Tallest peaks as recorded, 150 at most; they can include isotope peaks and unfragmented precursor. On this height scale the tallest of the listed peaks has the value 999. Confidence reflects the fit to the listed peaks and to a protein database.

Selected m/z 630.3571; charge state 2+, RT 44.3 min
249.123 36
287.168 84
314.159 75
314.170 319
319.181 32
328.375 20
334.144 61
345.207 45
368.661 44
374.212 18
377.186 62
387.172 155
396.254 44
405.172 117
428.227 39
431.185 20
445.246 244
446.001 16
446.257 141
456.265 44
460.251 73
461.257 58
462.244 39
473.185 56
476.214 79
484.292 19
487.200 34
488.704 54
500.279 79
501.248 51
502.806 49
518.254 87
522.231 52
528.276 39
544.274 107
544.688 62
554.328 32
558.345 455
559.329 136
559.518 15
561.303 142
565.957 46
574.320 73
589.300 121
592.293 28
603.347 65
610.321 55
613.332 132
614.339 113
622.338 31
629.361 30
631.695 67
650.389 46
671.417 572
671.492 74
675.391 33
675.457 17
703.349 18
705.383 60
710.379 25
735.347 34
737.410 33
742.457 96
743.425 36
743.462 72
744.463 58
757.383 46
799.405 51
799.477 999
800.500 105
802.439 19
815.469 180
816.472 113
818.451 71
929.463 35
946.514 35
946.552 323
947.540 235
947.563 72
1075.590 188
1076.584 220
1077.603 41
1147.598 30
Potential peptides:
1. LAEFGALLAQAR	99%
PTMs: none; Formula: C57H94N16O16; Error: -3.0 ppm; Explained intensity: 54%; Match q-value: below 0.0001; Protein match: DNA replication and repair protein RecF (recF, B8GXP9); Residues: 197-208; Organism: Caulobacter vibrioides; Order taken from the database: L1-A2, Q10-R12
Fragment ions:
mz,ion
314.17,b3
374.21,y3
428.23,y4-NH3
445.25,y4
518.25,b5
558.35,y5
561.30,a6
589.30,b6
671.42,y6
742.46,y7
743.46,y7 isotope
744.46,y7 2nd isotope
799.48,y8
815.47,b8
816.47,b8 isotope
946.55,y9
947.56,y9 isotope
1075.59,y10
1076.58,y10 isotope

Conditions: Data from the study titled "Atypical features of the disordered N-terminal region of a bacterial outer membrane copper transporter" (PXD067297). Sample: Caulobacter vibrioides NA1000. Conditions of this sample: strain: NA1000; medium: PYE. The peptides result from digestion with trypsin. Note that the instrument was timsTOF Pro.